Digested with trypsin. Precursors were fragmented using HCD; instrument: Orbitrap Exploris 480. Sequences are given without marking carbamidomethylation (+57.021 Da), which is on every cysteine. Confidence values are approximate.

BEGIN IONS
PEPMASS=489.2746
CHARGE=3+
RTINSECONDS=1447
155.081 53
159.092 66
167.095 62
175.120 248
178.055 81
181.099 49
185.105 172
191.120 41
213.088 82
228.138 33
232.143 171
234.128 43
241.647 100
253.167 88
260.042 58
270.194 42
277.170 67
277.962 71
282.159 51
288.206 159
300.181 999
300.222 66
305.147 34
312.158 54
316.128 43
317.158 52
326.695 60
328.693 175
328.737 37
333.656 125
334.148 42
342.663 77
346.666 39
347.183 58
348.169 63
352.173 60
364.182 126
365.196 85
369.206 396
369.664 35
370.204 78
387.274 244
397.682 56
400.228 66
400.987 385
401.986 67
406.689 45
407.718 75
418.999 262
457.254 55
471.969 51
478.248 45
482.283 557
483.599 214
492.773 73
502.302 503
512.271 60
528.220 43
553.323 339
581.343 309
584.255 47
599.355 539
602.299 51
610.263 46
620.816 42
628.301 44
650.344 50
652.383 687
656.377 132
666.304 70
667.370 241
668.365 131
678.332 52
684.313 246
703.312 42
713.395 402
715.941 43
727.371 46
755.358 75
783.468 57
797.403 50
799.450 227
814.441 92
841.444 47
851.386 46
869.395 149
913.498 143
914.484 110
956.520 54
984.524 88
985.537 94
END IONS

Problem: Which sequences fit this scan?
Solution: LRPDVAFNALHGR
Estimated confidence: 0.99
Could also be: none

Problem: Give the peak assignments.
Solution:
m/z 175.120: y1
m/z 185.105: y3^2+
m/z 232.143: y2
m/z 241.647: y4^2+
m/z 253.167: b2-NH3
m/z 270.194: b2
m/z 277.170: y5^2+
m/z 312.158: PDV internal
m/z 326.695: b6^2+
m/z 352.173: y3-NH3
m/z 369.206: y3
m/z 400.228: b7^2+
m/z 407.718: y7^2+
m/z 457.254: b8^2+
m/z 482.283: y4
m/z 483.599: p-NH3^3+
m/z 492.773: b9^2+
m/z 553.323: y5
m/z 581.343: b5
m/z 650.344: y6-NH3
m/z 652.383: b6
m/z 667.370: y6
m/z 668.365: y12-NH3^2+
m/z 797.403: y7-NH3
m/z 799.450: b7
m/z 814.441: y7
m/z 913.498: b8
m/z 984.524: b9

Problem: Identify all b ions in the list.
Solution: b2, b5, b6, b7, b8 and b9.

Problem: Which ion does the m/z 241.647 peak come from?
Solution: The ion y4^2+ gives the peak at m/z 241.647; it corresponds to the last 4 residues (LHGR), charge 2+.